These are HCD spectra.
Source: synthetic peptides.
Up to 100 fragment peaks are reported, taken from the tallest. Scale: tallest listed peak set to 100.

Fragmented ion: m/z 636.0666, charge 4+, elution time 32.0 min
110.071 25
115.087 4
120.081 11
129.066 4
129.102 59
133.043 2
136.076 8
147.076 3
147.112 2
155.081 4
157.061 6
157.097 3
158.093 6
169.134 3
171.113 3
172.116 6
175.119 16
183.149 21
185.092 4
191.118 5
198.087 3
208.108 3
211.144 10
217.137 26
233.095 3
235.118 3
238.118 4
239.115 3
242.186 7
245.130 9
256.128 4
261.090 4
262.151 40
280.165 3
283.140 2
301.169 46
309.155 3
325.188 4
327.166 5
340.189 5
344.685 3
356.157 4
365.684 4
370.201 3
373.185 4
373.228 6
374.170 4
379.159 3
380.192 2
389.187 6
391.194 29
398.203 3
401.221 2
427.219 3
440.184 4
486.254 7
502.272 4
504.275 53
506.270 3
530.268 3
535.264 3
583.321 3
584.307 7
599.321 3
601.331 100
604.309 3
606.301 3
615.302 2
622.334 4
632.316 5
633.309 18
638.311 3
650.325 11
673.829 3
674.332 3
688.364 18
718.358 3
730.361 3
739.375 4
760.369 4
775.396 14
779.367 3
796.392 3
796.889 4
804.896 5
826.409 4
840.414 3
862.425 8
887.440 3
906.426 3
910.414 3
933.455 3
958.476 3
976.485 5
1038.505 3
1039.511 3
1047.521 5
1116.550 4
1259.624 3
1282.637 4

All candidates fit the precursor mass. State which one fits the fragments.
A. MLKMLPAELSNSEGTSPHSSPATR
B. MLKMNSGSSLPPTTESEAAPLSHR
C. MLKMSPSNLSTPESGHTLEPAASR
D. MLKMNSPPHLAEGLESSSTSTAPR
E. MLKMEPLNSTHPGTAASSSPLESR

E, MLKMEPLNSTHPGTAASSSPLESR.

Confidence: near certain, 99%
Fragment ions: y5 601.331; y5 2+ 301.169; y2 262.151; y3 391.194; a2 217.137; H immonium 110.071; internal-PL-CO 183.149; b5 633.309; y6 688.364; y1 175.119; y7 775.396; internal-PLNSTH 650.325; internal-PL 211.144; b2 245.130; y8 862.425; y5-NH3 584.307; b4-H2O 486.254; internal-LK 242.186; y1-NH3 158.093; internal-KME 389.187; b3 373.228; internal-EPL 340.189; b15 2+ 804.896; internal-PGTA 327.166; internal-ME 261.090; y3-H2O 373.185; b14-H2O 2+ 760.369; internal-PG 155.081; internal-PGT 256.128; internal-LKME 502.272; b6 2+ 365.684; internal-SP 185.092; b15-NH3 2+ isotope 796.889; y3-NH3 374.170; internal-PLN 325.188; internal-PGT-H2O 238.118; b11 1282.637; internal-SPLE 427.219; internal-SP-CO 157.097; internal-HP 235.118; internal-PGTAA 398.203; y6 2+ 344.685; y5-H2O 583.321; y13 1259.624; y9 933.455; b15-NH3 2+ 796.392; internal-TH 239.115; internal-ME-CO 233.095; b16 2+ 840.414; b6 730.361; b5-H2O 615.302